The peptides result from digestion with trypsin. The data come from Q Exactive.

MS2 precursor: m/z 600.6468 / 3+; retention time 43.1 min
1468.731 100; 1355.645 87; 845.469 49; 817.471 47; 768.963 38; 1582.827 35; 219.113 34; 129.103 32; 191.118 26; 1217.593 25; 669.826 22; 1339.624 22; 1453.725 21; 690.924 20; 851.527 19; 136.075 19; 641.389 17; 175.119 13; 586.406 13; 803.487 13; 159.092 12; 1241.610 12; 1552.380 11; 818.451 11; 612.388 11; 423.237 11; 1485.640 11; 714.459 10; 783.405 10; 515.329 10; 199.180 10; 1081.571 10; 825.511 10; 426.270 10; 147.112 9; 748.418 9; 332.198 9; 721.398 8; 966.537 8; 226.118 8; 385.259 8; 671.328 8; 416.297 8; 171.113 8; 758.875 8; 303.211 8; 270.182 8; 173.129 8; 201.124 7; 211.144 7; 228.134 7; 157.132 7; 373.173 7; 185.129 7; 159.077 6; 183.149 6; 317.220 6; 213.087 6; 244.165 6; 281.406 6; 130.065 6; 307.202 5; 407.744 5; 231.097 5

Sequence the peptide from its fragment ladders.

Taking the precursor at m/z 600.6468 with its charge of 3+, we get a neutral mass of 1798.919 Da.

y ladder (C-terminus first), start = water + proton (19.018):
y1 147.112: +128.094 = K
y2 303.211: +156.099 = R
y3 416.297: +113.086 = L/I
y5 586.406: +170.109 = a gap consistent with A + V, or G + L/I
y6 714.459: +128.053 = Q
y7 851.527: +137.068 = H
y8 966.537: +115.010 = D
y9 1081.571: +115.034 = D
y10 1241.610: +160.039 = C(+57.02)
y11 1355.645: +114.035 = N
y12 1468.731: +113.086 = L/I
Delta (MH+ - last y): 331.19 = a gap, left open

Beginning at a proton (1.007), read the b ions from the N-terminus:
b2 219.113: +218.106 = a gap consistent with A + F
b3 332.198: +113.085 = L/I

Combined: <gap 218.106>LLNC[Carbamidomethyl]DDHQ<gap 170.109>LRK. These steps give only the mass of each gap. I and L are not distinguished.

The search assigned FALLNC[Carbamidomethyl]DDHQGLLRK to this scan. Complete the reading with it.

218.106 Da is FA, whose residues add up to 218.106.
170.109 Da is GL, whose residues add up to 170.106.
The peptide's calculated mass is 1798.915 Da.

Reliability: 99%
Identified fragments: 129.103 [y1-18], 147.112 [y1], 191.118 [a2], 219.113 [b2], 303.211 [y2], 332.198 [b3], 416.297 [y3], 426.270 [y7^2+], 586.406 [y5], 669.826 [y11-17^2+], 714.459 [y6], 851.527 [y7], 966.537 [y8], 1081.571 [y9], 1241.610 [y10], 1355.645 [y11], 1468.731 [y12]